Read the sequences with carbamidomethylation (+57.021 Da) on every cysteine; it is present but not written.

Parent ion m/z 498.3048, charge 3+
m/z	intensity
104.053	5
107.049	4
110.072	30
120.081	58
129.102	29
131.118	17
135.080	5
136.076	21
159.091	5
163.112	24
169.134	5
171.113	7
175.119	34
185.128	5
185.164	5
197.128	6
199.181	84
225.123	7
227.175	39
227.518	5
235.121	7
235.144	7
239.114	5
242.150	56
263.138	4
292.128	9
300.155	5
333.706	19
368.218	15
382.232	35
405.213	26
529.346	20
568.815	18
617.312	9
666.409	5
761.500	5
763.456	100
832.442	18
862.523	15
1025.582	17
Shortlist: {"LLLQYVPHALGLR": "99%"}
Molecular formula: C71H117N19O16
Calculated monoisotopic mass: 1491.8926 Da
Share of listed intensity explained: 72%
Bond coverage: 7 of 12
From protein: Glycosyltransferase subfamily 4-like N-terminal domain-containing protein (MXAN_1033, Q1DDH9)
Residues: 88-100
Protein's organism: Myxococcus xanthus
Residues whose order the peaks leave open: L3-Q4, A9-L12
Peak identities:
104.053	5	unknown
107.049	4	unknown
110.072	30	Imm-H
120.081	58	unknown
129.102	29	unknown
131.118	17	unknown
135.080	5	unknown
136.076	21	Imm-Y
159.091	5	unknown
163.112	24	unknown
169.134	5	int(VP-CO)
171.113	7	int(LG)
175.119	34	y1
185.128	5	int(AL)
185.164	5	unknown
197.128	6	int(VP)
199.181	84	a2
225.123	7	unknown
227.175	39	b2
227.518	5	unknown
235.121	7	int(PH)
235.144	7	int(YV-CO)
239.114	5	unknown
242.150	56	int(LQ)
263.138	4	int(YV)
292.128	9	int(QY)
300.155	5	unknown
333.706	19	y6²⁺
368.218	15	unknown
382.232	35	y7²⁺
405.213	26	int(LQY)
529.346	20	y5
568.815	18	y10-NH3²⁺
617.312	9	unknown
666.409	5	y6
761.500	5	unknown
763.456	100	y7
832.442	18	unknown
862.523	15	y8
1025.582	17	y9

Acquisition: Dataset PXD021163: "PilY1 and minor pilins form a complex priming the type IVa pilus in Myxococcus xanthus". Organism: Myxococcus xanthus DK 1622. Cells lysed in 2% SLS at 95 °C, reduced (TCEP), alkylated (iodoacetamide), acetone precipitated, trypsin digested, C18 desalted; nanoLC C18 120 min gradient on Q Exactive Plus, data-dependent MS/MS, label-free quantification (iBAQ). Conditions of this sample: strain: DK1622 derivative. Enzyme: trypsin.